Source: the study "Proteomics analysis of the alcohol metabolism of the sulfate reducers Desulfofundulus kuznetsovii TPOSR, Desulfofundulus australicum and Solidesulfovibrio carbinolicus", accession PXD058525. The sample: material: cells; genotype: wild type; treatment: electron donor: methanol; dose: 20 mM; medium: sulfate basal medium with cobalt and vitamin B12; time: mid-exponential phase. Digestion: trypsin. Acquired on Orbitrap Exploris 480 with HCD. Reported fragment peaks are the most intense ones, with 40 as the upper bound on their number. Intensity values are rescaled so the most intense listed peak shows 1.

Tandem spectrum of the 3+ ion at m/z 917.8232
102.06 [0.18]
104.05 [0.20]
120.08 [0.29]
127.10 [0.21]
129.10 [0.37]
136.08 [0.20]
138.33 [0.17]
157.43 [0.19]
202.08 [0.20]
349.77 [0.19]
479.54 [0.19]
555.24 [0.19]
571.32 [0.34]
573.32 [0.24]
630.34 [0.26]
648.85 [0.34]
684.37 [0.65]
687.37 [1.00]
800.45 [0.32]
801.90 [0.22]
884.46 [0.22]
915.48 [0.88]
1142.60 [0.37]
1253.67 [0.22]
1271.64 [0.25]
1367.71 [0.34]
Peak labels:
- 573.32: y5
- 630.34: y6 +G
- 687.37: y7 +G
- 800.45: y8 +I
- 915.48: y9 +D
- 1142.60: y11 +NI
- 1271.64: y12 +E
- 571.32: b5
- 648.85: b12^2+
- 1367.71: b13 +A
- 684.37: b13^2+
- 102.06: a1
- 104.05: imm M
Peptide matches:
- ETIARPGVTLEEAIENIDIGGPAMVR 90%
Modifications: none
Elemental formula: C118H199N33O40S
Monoisotopic mass: 2750.4273 Da
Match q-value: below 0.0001